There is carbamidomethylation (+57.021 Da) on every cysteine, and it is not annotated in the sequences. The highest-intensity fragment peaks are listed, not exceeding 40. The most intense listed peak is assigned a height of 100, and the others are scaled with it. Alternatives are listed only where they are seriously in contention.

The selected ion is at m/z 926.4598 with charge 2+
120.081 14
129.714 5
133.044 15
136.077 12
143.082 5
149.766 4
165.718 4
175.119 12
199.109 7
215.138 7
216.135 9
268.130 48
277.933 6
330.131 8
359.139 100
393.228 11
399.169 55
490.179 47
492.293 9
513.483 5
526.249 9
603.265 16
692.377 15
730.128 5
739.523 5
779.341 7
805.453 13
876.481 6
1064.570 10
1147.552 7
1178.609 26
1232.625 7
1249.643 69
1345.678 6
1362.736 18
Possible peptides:
- [Formyl]-AVCMIANSTAIAEVFAR (high, 90%)
Molecular formula: C79H130N22O25S2
Monoisotopic mass: 1850.9019 Da
Bonds covered: 12 of 16
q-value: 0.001
Protein match: Tubulin alpha chain (TB927.1.2340, Q4GYY5)
Residues: 374-390
Organism: Trypanosoma brucei
Observed mass: 1850.905 Da
Order not fixed by the main ion series: A1-V2, S8-T9, A12-E13, F15-A16
Assignments: 120.08 -> immonium F, 133.04 -> immonium C(cam), 175.12 -> y1, 199.11 -> b2, 359.14 -> b3, 393.23 -> y3, 490.18 -> b4, 492.29 -> y4, 603.27 -> b5, 692.38 -> y6, 805.45 -> y7, 876.48 -> y8, 1064.57 -> y10, 1178.61 -> y11, 1232.63 -> y12-NH3, 1249.64 -> y12, 1362.74 -> y13

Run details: This sample is of Trypanosoma brucei origin. Experimental condition: material: cells; time: bloodstream form. Proteolysis: trypsin. The instrument in this experiment was Q Exactive. Note that fragments of known charge are reported as if singly charged.